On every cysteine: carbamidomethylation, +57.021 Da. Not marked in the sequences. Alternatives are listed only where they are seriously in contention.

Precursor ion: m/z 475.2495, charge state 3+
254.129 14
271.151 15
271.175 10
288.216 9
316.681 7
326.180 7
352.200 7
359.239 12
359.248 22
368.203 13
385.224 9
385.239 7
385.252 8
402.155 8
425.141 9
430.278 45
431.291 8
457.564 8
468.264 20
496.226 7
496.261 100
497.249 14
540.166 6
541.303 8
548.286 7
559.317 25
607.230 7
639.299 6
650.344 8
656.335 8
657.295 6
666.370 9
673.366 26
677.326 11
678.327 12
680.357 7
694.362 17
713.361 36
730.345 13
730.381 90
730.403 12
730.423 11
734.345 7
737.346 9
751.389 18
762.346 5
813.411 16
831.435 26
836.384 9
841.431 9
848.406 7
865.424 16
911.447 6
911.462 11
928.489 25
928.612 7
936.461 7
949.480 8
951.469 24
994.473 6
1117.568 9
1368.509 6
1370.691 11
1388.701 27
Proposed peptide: NRPQPTGNEAAIR - confident
Molecular formula: C58H98N22O20 | Mass error: -4.3 ppm | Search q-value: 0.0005 | Precursor neutral mass: 1422.727 Da
Marked peaks: b2-NH3+ = 254.129 | b2+ = 271.151 | y2-NH3+ = 271.175 | y3+ = 359.239 | b3+ = 368.203 | y4+ = 430.278 | a4+ = 468.264 | b4+ = 496.261 | y5-H2O+ = 541.303 | y5+ = 559.317 | y6-NH3+ = 656.335 | a6+ = 666.370 | y6+ = 673.366 | b6-NH3+ = 677.326 | b6+ = 694.362 | y7-NH3+ = 713.361 | y7+ = 730.381 | b7-NH3+ = 734.345 | b7+ = 751.389 | y8-H2O+ = 813.411 | y8+ = 831.435 | b8-NH3+ = 848.406 | b8+ = 865.424 | y9-NH3+ = 911.462 | y9+ = 928.489 | b9+ = 994.473

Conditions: The digesting enzyme was trypsin. Measured on autoflex (CID).